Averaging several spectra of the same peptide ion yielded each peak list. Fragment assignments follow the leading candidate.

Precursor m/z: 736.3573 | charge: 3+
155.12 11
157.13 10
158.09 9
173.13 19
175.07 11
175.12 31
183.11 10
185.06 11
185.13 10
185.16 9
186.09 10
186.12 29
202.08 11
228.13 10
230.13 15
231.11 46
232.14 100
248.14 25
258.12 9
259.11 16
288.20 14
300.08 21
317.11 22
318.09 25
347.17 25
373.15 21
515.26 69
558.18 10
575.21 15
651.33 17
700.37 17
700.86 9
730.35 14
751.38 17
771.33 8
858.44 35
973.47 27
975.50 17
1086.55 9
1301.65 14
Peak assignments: 175.12 (y1 +R) | 232.14 (y2 +G) | 347.17 (y3 +N(+0.98)) | 515.26 (y5 +PA) | 700.37 (y7 +GK) | 858.44 (y9 +GT) | 973.47 (y10 +D) | 1086.55 (y11 +L) | 1301.65 (y13 +TN) | 651.33 (y13^2) | 700.86 (y14^2 +V) | 751.38 (y15^2 +T) | 158.09 (y1-17) | 259.11 (b2-17) | 373.15 (b3-18) | 575.21 (b5-18) | 248.14 (a2) | 730.35 (precursor-18^3) | 186.12 (internal GK) | 228.13 (internal NL) | 300.08 (internal N(+0.98)SD-18) | 318.09 (internal N(+0.98)SD)
Rank 1: QFN(+0.98)SDITVTNLDGTGKPAN(+0.98)GR (99%)
Mods: deamidation on N3 and deamidation on N19 | Backbone bonds with an ion: 11 of 20

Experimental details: Derived from Escherichia coli. Acquired with HCD fragmentation.